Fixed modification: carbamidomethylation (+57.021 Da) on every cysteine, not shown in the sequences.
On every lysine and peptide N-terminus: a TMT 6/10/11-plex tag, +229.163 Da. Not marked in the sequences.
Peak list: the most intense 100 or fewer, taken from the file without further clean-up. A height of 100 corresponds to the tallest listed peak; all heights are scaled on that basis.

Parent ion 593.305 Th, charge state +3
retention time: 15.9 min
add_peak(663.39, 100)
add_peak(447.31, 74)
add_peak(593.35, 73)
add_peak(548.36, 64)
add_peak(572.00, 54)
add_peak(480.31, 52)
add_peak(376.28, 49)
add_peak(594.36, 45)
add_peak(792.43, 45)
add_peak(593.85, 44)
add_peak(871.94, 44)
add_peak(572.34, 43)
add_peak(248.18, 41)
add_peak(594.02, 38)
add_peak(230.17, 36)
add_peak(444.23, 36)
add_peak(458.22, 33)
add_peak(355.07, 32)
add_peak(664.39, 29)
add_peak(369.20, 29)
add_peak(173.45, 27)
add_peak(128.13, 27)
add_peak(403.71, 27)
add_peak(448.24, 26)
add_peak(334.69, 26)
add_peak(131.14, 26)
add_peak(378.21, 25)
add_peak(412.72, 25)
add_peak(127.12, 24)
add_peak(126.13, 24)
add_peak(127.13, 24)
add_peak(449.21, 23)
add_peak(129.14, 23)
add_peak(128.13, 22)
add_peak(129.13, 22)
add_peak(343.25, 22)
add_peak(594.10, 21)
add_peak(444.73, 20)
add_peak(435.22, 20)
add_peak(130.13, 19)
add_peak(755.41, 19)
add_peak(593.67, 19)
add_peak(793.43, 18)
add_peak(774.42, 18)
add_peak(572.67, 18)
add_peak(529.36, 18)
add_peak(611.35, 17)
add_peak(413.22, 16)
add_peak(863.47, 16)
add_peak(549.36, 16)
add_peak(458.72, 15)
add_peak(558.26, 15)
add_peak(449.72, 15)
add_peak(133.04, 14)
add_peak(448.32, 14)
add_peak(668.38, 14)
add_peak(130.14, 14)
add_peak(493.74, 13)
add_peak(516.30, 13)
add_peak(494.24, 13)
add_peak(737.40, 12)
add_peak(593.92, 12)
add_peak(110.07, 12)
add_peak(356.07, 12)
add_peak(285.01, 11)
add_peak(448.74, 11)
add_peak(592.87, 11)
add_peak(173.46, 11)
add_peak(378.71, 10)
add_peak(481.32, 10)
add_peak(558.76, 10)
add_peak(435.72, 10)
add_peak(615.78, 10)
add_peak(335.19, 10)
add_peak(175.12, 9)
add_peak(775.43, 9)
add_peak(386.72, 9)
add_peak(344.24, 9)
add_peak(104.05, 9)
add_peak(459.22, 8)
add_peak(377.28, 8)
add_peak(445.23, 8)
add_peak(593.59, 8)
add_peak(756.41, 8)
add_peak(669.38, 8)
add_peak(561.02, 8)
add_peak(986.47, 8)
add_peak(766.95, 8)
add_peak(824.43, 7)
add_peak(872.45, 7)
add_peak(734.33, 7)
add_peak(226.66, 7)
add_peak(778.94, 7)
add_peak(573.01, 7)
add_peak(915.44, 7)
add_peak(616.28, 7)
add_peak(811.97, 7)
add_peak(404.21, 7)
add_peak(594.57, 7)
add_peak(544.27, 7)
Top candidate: IHMGSCAEN[Deamidated]TAK, 99%
PTMs: deamidation on N9
Formula: C68[13C]8H126N18[15N]2O24S2
Calculated monoisotopic mass: 1776.8904 Da
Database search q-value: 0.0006
Protein match: Acetyl-CoA acetyltransferase, mitochondrial (ACAT1, P24752)
Taxon: Homo sapiens
Neutral mass: 1776.893 Da
Peak annotations:
104.05,Imm-M
110.07,Imm-H
126.13,reporter ion
127.12,reporter ion
127.13,reporter ion
128.13,reporter ion
128.13,reporter ion
129.13,reporter ion
129.14,reporter ion
130.13,reporter ion
130.14,reporter ion
131.14,reporter ion
133.04,Imm-C(cam)
230.17,whole tag
334.69,b(4)++
335.19,b(4)++ iso1
343.25,b(1)
369.20,b(5)-H2O++
376.28,y(1)
377.28,y(1) iso1
378.21,b(5)++
378.71,b(5)++ iso1
447.31,y(2)
448.32,y(2) iso1
449.21,b(6)-H2O++
449.72,b(6)-H2O++ iso1
458.22,b(6)++
458.72,b(6)++ iso1
459.22,b(6)++ iso2
480.31,b(2)
481.32,b(2) iso1
493.74,b(7)++
494.24,b(7)++ iso1
548.36,y(3)
549.36,y(3) iso1
558.26,b(8)++
558.76,b(8)++ iso1
611.35,b(3)
615.78,b(9)++
616.28,b(9)++ iso1
663.39,y(4)
664.39,y(4) iso1
668.38,b(4)
669.38,b(4) iso1
737.40,b(5)-H2O
755.41,b(5)
756.41,b(5) iso1
774.42,y(5)-H2O
775.43,y(5)-H2O iso1
792.43,y(5)
793.43,y(5) iso1
863.47,y(6)
915.44,b(6)
986.47,b(7)

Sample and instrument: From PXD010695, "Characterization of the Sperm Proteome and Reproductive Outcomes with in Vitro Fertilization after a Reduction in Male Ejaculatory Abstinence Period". The material is from Homo sapiens. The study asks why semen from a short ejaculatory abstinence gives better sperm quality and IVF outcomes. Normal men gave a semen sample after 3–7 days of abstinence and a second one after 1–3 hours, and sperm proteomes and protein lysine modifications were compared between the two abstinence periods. Conditions of this sample: material: sperm from semen; clinical group: normal. Enzyme: trypsin. Fragmentation: HCD; instrument: Orbitrap Fusion.